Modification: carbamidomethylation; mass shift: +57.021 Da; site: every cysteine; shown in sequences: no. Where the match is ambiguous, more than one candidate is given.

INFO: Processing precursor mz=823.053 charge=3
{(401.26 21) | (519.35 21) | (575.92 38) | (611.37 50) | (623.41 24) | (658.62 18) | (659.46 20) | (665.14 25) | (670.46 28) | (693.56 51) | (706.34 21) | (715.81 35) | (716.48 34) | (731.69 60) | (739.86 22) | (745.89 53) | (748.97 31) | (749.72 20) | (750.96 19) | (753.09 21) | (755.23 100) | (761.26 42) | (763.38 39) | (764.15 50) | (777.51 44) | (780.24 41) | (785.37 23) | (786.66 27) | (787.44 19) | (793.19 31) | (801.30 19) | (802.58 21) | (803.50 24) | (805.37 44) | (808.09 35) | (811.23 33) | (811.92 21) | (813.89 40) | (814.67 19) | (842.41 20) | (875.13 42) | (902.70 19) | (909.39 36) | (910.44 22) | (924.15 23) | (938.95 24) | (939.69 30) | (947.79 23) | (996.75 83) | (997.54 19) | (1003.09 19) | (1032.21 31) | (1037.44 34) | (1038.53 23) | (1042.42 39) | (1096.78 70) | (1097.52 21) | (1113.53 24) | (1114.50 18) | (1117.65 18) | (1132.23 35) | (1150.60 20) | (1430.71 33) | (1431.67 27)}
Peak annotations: 1117.65 [y9]; 659.46 [y11++]; 1430.71 [y12]; 715.81 [y12++]; 785.37 [y19+++]; 909.39 [b7]; 1037.44 [b8]; 519.35 [b8++]; 1150.60 [b9]; 575.92 [b9++]; 611.37 [b10++]; 739.86 [b12++]; 875.13 [b14++]; 938.95 [b15++]; 996.75 [b16++]; 1032.21 [b17++]; 1096.78 [b18++]; 1132.23 [b19++]; 755.23 [b19+++]; 780.24 [y13++ or b6]; 910.44 [b7 M+1]; 1038.53 [b8 M+1]; 1431.67 [y12 M+1]
Candidate: NMRSQYEQLAEQNRKDAEAW (0.99)
Modifications: none
Chemical formula: C103H159N33O36S
Matched intensity: 42%
Cleavages seen: 13 of 19
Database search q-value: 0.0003
Source protein: Keratin, type I cytoskeletal 10 (KRT10, P13645)
Species: Homo sapiens
Peptide ends: one end was not made by the enzyme
Order taken from the database: M2-E7, N13-R14

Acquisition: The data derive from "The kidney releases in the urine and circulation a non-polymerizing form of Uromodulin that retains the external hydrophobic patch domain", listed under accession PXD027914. Species sampled: Homo sapiens. Conditions of this sample: method: Orbitrap Fusion Lumos, chymotrypsin digest, CID. Enzyme: chymotrypsin. For these spectra the fragmentation method was CID. The fragment scans are low resolution (about ±0.5 m/z).